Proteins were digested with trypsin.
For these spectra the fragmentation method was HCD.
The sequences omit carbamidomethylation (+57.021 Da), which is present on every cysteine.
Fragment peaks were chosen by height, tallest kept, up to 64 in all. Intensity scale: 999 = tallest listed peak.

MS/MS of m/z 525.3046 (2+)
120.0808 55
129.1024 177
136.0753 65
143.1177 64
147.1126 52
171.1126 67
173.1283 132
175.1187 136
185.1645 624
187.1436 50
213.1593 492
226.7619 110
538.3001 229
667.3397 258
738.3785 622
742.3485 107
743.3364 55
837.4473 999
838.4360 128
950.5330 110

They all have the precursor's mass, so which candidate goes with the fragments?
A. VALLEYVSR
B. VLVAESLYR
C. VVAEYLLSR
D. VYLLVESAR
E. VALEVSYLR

B: VLVAESLYR. Match counts for b and y ions: 3 for A, 7 for B, 2 for C, 2 for D and 4 for E.

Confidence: firm
Peaks accounted for: 175.1187 is y1 +R, 538.3001 is y4 +SLY, 667.3397 is y5 +E, 738.3785 is y6 +A, 837.4473 is y7 +V, 950.5330 is y8 +L, 213.1593 is b2 +VL, 185.1645 is a2, 143.1177 is internal VA-CO, 171.1126 is internal VA, 136.0753 is Imm-Y